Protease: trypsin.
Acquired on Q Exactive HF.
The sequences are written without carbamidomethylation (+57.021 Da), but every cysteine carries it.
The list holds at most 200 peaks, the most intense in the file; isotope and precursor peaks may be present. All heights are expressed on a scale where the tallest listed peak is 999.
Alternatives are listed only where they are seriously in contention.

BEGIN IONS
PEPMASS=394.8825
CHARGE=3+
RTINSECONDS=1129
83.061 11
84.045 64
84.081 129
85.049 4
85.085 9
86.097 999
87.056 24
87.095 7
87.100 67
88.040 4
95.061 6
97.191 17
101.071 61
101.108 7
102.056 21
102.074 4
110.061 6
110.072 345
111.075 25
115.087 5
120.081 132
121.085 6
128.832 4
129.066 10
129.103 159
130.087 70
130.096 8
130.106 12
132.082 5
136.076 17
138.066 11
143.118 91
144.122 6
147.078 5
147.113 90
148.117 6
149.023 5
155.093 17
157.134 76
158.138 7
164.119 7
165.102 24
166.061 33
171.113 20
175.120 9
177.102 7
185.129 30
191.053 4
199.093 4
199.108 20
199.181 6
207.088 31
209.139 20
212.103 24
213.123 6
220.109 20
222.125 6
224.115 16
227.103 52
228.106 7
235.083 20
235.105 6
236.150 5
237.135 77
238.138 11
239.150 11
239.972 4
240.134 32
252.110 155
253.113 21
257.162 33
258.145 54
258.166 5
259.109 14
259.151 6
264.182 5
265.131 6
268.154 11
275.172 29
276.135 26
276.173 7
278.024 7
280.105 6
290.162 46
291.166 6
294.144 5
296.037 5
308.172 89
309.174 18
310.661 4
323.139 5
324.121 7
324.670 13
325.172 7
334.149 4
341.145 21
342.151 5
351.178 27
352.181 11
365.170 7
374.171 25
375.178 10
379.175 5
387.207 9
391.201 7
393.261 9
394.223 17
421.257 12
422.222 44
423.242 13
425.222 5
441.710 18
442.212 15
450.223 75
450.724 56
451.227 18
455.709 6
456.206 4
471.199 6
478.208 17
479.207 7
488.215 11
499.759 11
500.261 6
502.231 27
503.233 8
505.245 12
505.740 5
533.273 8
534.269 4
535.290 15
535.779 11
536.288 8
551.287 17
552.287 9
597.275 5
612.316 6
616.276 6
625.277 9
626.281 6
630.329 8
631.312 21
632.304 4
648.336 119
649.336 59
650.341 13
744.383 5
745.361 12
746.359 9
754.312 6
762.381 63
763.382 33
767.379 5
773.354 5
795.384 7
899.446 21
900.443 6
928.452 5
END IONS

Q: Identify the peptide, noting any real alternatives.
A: IAVHNPEFQK
Assignment confidence: confident

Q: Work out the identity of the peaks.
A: 84.045 [immonium E-H2O]; 84.081 [immonium K-NH3]; 85.049 [immonium E-H2O isotope]; 85.085 [immonium K-NH3 isotope]; 86.097 [immonium L/I]; 87.056 [immonium N]; 87.100 [immonium L/I isotope]; 101.071 [immonium Q]; 101.108 [immonium K]; 102.056 [immonium E]; 102.074 [immonium Q isotope]; 110.072 [immonium H]; 111.075 [immonium H isotope]; 120.081 [immonium F]; 121.085 [immonium F isotope]; 129.103 [y1-H2O]; 130.087 [y1-NH3]; 130.106 [y1-H2O isotope]; 143.118 [internal AV-CO]; 144.122 [internal AV-CO isotope]; 147.113 [y1]; 148.117 [y1 isotope]; 157.134 [a2]; 158.138 [a2 isotope]; 171.113 [internal AV]; 185.129 [b2]; 199.108 [internal PE-CO]; 209.139 [internal VH-CO]; 212.103 [internal NP]; 224.115 [internal HN-CO]; 227.103 [internal PE]; 228.106 [internal PE isotope]; 237.135 [internal VH]; 238.138 [internal VH isotope]; 252.110 [internal HN]; 253.113 [internal HN isotope]; 257.162 [y2-H2O]; 258.145 [y2-NH3]; 258.166 [y2-H2O isotope]; 259.151 [y2-NH3 isotope]; 268.154 [b5++]; 275.172 [y2]; 276.135 [internal FQ]; 276.173 [y2 isotope]; 308.172 [b6-NH3++]; 324.670 [y5++]; 325.172 [y5++ isotope]; 341.145 [internal NPE]; 342.151 [internal NPE isotope]; 351.178 [internal VHN]; 352.181 [internal VHN isotope]; 374.171 [internal PEF]; 375.178 [internal PEF isotope]; 393.261 [a4]; 421.257 [b4]; 441.710 [y7-NH3++]; 442.212 [y7-NH3++ isotope]; 450.223 [y7++]; 450.724 [y7++ isotope]; 451.227 [y7++ 2nd isotope]; 478.208 [internal HNPE]; 479.207 [internal HNPE isotope]; 488.215 [internal NPEF]; 499.759 [y8++]; 500.261 [y8++ isotope]; 502.231 [internal PEFQ]; 503.233 [internal PEFQ isotope]; 533.273 [y4-H2O]; 551.287 [y4]; 552.287 [y4 isotope]; 630.329 [y5-H2O]; 631.312 [y5-NH3]; 648.336 [y5]; 649.336 [y5 isotope]; 650.341 [y5 2nd isotope]; 745.361 [y6-NH3]; 746.359 [y6-NH3 isotope]; 762.381 [y6]; 763.382 [y6 isotope]; 899.446 [y7]; 900.443 [y7 isotope]